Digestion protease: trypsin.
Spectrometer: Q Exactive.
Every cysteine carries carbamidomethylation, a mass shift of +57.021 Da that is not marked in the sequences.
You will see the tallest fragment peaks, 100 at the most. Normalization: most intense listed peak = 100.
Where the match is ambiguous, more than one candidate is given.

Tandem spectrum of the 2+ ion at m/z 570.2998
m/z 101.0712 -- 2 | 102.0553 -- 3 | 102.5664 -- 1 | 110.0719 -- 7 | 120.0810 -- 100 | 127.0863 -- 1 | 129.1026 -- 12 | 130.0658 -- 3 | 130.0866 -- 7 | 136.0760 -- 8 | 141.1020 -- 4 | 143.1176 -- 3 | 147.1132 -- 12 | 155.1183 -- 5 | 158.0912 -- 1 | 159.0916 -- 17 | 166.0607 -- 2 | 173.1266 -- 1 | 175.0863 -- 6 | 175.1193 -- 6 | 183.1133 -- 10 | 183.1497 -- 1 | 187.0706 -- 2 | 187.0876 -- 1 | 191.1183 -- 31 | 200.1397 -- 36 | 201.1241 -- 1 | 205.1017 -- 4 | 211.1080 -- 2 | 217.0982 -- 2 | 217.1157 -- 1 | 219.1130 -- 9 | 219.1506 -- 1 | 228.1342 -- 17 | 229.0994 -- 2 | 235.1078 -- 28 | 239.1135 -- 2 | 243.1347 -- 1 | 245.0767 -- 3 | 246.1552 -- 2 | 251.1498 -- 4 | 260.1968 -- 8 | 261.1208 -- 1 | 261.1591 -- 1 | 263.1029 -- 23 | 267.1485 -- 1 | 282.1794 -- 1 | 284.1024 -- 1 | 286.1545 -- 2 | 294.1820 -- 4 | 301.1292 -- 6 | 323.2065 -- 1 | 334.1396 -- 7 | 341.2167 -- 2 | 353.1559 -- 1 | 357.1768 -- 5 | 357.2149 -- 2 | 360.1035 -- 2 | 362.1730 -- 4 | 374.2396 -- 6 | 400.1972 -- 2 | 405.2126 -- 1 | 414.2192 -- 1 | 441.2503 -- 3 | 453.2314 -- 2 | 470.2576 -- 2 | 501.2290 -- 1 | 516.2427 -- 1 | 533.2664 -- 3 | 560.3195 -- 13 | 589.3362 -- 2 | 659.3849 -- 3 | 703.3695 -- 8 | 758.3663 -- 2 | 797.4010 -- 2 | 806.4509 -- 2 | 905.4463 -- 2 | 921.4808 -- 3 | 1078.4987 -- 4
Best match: AFDFVWNLK
Confidence: 0.99
Modifications: none
Molecular formula: C57H78N12O13
Theoretical neutral mass: 1138.5811 Da
Precursor error: +3.4 ppm
Matched intensity: 70%
Backbone bonds with an ion: 7 of 8
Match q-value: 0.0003
Fragment assignments: Imm-F 120.0810, y1-H2O 129.1026, y1-NH3 130.0866, y1 147.1132, Imm-W 159.0916, a2 191.1183, internal NL-CO 200.1397, b2 219.1130, internal NL 228.1342, internal FD-CO 235.1078, y2 260.1968, internal FD 263.1029, internal VW 286.1545, internal WN 301.1292, b3 334.1396, y3-NH3 357.2149, internal DFV 362.1730, y3 374.2396, internal VWN 400.1972, y4 560.3195, y5 659.3849, y6 806.4509, y7 921.4808